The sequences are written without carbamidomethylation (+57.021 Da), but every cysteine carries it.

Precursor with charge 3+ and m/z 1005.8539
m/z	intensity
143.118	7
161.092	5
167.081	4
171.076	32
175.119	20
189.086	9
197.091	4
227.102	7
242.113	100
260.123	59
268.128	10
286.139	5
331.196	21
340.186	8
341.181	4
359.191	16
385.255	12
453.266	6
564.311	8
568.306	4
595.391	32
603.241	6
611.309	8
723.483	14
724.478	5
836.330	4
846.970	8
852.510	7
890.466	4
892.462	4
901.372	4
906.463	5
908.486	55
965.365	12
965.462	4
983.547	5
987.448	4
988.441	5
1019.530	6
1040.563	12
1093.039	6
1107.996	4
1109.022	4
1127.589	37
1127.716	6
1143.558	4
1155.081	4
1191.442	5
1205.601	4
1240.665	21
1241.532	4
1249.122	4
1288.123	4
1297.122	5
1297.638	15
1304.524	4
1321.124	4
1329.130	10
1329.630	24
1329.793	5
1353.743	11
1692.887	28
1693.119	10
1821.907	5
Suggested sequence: TSAVPSTSTM(ox)SQEPELLISGMEKPLPLR (confidence 0.60); TSAVPSTSTMSQEPELLISGM(ox)EKPLPLR (confidence 0.25)
Too few site-determining ions to place the modification firmly.
Protein: Stimulator of interferon genes protein (STING1, Q86WV6) | Precursor neutral mass: 3014.540 Da
Identified fragments for the leading candidate:
- 175.119: y1 +R
- 385.255: y3 +PL
- 595.391: y5 +PL
- 723.483: y6 +K
- 564.311: y10^2+
- 189.086: b2 +TS
- 260.123: b3 +A
- 359.191: b4 +V
- 171.076: b2-H2O
- 242.113: b3-H2O
- 341.181: b4-H2O
- 161.092: a2
- 331.196: a4
- 227.102: int EP
- 268.128: int PST-H2O
- 286.139: int PST
- 340.186: int PEL
- 453.266: int PELL

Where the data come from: Sample: Homo sapiens. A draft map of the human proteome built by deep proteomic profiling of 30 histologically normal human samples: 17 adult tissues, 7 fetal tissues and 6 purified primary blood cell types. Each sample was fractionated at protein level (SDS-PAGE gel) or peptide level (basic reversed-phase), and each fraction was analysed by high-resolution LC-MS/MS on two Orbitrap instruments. Sample details: clinical group: histologically normal; time: adult; material: CD8+ T cells; extract: basic reversed-phase peptide fractionation; method: basic reversed-phase fractionation, LTQ Orbitrap Elite; fraction: 19. Proteolytic enzyme: trypsin. Frag. method: HCD.